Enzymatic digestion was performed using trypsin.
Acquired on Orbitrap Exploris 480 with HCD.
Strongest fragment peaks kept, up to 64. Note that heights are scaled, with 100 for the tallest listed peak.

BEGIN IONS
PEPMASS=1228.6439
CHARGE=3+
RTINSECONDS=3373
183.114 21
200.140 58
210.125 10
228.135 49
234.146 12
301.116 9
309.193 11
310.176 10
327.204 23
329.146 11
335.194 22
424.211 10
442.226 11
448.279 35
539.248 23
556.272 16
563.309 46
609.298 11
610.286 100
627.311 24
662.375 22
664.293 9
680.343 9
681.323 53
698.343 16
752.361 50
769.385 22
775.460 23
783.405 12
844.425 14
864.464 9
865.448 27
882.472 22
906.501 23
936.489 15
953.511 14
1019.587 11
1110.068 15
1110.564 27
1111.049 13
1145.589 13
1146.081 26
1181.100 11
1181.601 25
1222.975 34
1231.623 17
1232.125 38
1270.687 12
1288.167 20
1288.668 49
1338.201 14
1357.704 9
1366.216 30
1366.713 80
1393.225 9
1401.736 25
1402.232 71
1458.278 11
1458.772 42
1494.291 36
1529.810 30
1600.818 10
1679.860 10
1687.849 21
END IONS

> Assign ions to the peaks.
610.286: b6-NH3, 1366.713: y27++ 13C, 1402.232: y28++ 13C, 200.140: a2, 681.323: b7-NH3, 752.361: b8-NH3, 228.135: b2, 1288.668: y25++ 13C, 563.309: y5, 1232.125: y24++ 13C, 448.279: y4, 1222.975: precursor-NH3+++, 1366.216: y27++, 1110.564: y21++ 13C, 865.448: b9-NH3, 1146.081: y22++ 13C, 1181.601: y23++ 13C, 1401.736: y28++, 627.311: b6, 906.501: y8, 539.248: b5-NH3, 327.204: b3, 775.460: y7, 882.472: b9, 769.385: b8, 662.375: y6, 335.194: y3, 1687.849: y16, 1288.167: y25++, 1231.623: y24++, 698.343: b7, 556.272: b5, 1110.068: y21++, 936.489: b10-NH3, 844.425: y16++, 953.511: b10, 1145.589: y22++, 234.146: y2, 1270.687: y11, 609.298: b6-H2O, 442.226: b4, 1181.100: y23++, 1458.278: y29++, 309.193: b3-H2O, 329.146: internal VDN, 1019.587: y9, 1600.818: y15, 310.176: b3-NH3, 210.125: b2-H2O, 1393.225: y28-NH3++, 1357.704: y27-NH3++, 301.116: internal DNA, 680.343: b7-H2O, 864.464: b9-H2O

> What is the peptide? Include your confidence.
QVVDNAAALAGVLTAAGFDLVSGGTDNHLMLVDLTSK, very strong